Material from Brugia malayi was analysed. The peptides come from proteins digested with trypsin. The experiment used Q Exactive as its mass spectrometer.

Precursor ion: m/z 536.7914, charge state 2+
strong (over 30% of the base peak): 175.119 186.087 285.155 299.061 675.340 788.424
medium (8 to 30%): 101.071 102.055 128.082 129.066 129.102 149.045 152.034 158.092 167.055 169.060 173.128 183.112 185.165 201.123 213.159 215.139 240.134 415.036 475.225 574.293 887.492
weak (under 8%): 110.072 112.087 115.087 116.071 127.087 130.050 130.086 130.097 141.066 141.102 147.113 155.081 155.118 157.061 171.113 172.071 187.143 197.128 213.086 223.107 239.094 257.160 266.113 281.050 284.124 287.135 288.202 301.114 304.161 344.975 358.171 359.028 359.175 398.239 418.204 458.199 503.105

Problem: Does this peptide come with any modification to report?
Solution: No modifications to list.

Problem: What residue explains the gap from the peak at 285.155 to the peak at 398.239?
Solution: The difference is 113.084, which corresponds to leucine or isoleucine (L/I), residue mass 113.084.

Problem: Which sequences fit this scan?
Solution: GQVITVGNER - very high, 99%

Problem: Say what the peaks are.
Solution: {"101.071": "Imm-Q", "102.055": "Imm-E", "112.087": "Imm-R-NH3", "158.092": "a2", "169.060": "b2-NH3", "172.071": "internal GN", "173.128": "internal TV-CO", "175.119": "y1", "183.112": "internal TV-H2O", "185.165": "internal VI-CO", "186.087": "b2", "187.143": "internal IT-CO", "197.128": "internal IT-H2O", "201.123": "internal TV", "213.159": "internal VI", "215.139": "internal IT", "257.160": "a3", "285.155": "b3", "287.135": "y2-NH3", "301.114": "internal GNE", "304.161": "y2", "398.239": "b4", "418.204": "y3", "458.199": "y4-NH3", "475.225": "y4", "574.293": "y5", "675.340": "y6", "788.424": "y7", "887.492": "y8"}

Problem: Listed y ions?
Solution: y1, y2, y3, y4, y5, y6, y7 and y8.

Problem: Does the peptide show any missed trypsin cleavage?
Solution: None were missed.